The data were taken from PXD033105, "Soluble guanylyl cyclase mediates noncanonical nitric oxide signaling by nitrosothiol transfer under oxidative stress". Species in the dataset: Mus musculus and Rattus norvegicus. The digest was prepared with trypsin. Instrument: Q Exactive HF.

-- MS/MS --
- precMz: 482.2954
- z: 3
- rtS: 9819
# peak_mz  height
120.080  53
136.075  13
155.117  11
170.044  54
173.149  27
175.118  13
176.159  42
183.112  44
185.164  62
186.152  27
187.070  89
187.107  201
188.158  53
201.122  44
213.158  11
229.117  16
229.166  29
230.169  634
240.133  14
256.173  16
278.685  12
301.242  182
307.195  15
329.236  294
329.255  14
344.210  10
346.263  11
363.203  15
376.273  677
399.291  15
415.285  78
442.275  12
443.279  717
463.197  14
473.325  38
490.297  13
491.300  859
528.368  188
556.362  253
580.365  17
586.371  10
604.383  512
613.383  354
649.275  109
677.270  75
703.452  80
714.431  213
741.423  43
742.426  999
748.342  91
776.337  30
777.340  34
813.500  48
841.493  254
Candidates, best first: {"[TMT6plex]-VNIGEVLDK[TMT6plex]": "99%"}
Monoisotopic mass: 1443.8703 Da
Precursor error: -4.1 ppm
Intensity explained: 85%
Backbone bonds with an ion: 8 of 8
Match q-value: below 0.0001
Peaks accounted for: 742.426 = b5+, 491.300 = y2+, 443.279 = b2+, 376.273 = y1+, 230.169 = whole tag, 604.383 = y3+, 613.383 = b4+, 329.236 = b1+, 841.493 = b6+, 556.362 = b3+, 714.431 = a5+, 528.368 = a3+, 301.242 = a1+, 187.070 = internal GE, 703.452 = y4+, 415.285 = a2+, 185.164 = internal VL-CO, 813.500 = a6+, 201.122 = internal EV-CO, 229.117 = internal EV, 213.158 = internal VL, 586.371 = y3-H2O+